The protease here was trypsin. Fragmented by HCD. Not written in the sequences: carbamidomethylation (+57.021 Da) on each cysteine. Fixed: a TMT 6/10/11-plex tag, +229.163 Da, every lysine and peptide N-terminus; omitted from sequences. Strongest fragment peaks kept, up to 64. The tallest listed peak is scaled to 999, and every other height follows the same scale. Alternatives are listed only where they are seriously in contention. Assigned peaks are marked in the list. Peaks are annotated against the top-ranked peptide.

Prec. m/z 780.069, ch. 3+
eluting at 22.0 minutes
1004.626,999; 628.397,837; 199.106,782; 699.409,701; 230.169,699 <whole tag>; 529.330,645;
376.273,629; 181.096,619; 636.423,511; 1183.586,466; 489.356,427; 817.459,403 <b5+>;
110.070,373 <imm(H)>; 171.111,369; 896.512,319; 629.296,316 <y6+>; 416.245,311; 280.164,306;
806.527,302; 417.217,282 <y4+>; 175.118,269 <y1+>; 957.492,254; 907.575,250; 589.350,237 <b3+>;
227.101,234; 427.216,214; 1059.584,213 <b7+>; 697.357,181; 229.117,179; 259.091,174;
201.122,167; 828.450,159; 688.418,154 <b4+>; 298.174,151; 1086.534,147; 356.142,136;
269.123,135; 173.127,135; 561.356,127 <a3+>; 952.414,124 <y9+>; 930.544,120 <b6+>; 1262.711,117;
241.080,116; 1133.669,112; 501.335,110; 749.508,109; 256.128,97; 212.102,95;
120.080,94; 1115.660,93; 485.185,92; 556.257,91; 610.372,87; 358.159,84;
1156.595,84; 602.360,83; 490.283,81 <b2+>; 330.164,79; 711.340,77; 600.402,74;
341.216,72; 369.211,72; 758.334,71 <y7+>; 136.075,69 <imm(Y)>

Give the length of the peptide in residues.
Residue count: 19.

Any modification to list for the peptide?
No, there is none to report.

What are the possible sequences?
1) PYVVELEVLDGHEPDGGQR	fairly high, 90%

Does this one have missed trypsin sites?
Missed sites: 0.

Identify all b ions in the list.
b2, b3, b4, b5, b6 and b7.

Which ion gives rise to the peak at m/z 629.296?
m/z 629.296 corresponds to y6+, i.e. the last 6 residues (PDGGQR), charge 1+.

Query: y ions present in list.
y1, y4, y6, y7 and y9.